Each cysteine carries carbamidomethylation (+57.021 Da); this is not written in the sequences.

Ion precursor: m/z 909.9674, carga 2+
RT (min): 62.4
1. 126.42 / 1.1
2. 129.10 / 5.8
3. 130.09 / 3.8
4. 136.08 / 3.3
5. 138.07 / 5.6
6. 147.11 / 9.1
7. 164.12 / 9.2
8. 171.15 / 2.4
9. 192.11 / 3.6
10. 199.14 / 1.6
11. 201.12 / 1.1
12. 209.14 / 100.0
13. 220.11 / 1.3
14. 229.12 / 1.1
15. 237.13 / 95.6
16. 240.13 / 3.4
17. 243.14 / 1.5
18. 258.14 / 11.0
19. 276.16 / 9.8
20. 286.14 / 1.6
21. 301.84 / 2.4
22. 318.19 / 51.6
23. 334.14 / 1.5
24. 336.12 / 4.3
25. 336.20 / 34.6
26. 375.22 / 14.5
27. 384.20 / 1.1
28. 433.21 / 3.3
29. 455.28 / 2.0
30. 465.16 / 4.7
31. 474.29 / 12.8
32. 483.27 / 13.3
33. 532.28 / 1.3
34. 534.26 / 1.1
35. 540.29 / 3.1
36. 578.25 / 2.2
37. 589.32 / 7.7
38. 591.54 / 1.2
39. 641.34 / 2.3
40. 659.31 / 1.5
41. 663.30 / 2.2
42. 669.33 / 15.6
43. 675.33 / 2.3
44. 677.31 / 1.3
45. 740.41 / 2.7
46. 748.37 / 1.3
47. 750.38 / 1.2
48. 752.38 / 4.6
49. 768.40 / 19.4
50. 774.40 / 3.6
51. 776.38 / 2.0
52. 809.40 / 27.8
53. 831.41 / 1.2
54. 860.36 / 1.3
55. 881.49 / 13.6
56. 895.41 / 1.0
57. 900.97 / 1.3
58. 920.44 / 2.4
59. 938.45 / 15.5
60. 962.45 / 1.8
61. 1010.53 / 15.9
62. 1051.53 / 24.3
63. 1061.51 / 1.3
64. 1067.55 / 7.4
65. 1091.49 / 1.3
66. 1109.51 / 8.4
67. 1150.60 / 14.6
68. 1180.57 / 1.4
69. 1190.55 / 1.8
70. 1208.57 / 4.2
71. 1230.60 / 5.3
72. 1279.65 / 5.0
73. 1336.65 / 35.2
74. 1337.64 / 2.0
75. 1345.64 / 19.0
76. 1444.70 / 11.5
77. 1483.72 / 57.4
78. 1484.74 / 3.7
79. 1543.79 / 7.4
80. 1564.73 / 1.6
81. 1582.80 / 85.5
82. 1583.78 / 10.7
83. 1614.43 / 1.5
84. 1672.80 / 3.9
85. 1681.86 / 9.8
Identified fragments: y1-H2O = 129.10 | y1-NH3 = 130.09 | Y immonium = 136.08 | y1 = 147.11 | internal VV-CO = 171.15 | internal VV = 199.14 | internal EV-CO = 201.12 | a2 = 209.14 | internal EV = 229.12 | b2 = 237.13 | internal LE = 243.14 | y2-H2O = 258.14 | y2 = 276.16 | internal GEV = 286.14 | b3-H2O = 318.19 | internal FGE = 334.14 | internal GYD = 336.12 | b3 = 336.20 | y3 = 375.22 | internal VFGE = 433.21 | a4 = 455.28 | internal EGYD = 465.16 | y4 = 474.29 | b4 = 483.27 | b5 = 540.29 | y5 = 589.32 | a6 = 641.34 | b6 = 669.33 | a7 = 740.41 | b7-H2O = 750.38 | y6 = 752.38 | b7 = 768.40 | y7 = 809.40 | b8 = 881.49 | precursor-H2O++ = 900.97 | y8-H2O = 920.44 | y8 = 938.45 | b9 = 1010.53 | y9 = 1051.53 | b10 = 1067.55 | y10 = 1150.60 | b11 = 1230.60 | y11 = 1279.65 | y12 = 1336.65 | b12 = 1345.64 | b13 = 1444.70 | y13 = 1483.72 | b14 = 1543.79 | y14 = 1582.80 | b15 = 1672.80 | y15 = 1681.86
Assignment: HVVFGEVLEGYDVVEK (very high)
Formula: C84H127N19O26
Monoisotopic mass: 1817.9200 Da
Mass error: +0.2 ppm
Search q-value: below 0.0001
From protein: Peptidyl-prolyl cis-trans isomerase (SMACR_07541, A0A8S8ZZB6)
Position in protein: 157-172
Taxon: Sordaria macrospora
Order not fixed by the main ion series: none

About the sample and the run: In terms of species, the sample is from Sordaria macrospora. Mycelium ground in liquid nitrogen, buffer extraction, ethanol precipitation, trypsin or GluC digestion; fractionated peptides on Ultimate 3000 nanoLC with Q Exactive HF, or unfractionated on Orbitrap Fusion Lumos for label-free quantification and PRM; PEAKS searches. Conditions of this sample: strain: R19027 (wild type); genotype: wild type; genome: PRJNA391581; material: mycelium; time: 7 days; medium: BMM liquid medium; method: trypsin digestion, pH 8. Protease used: trypsin.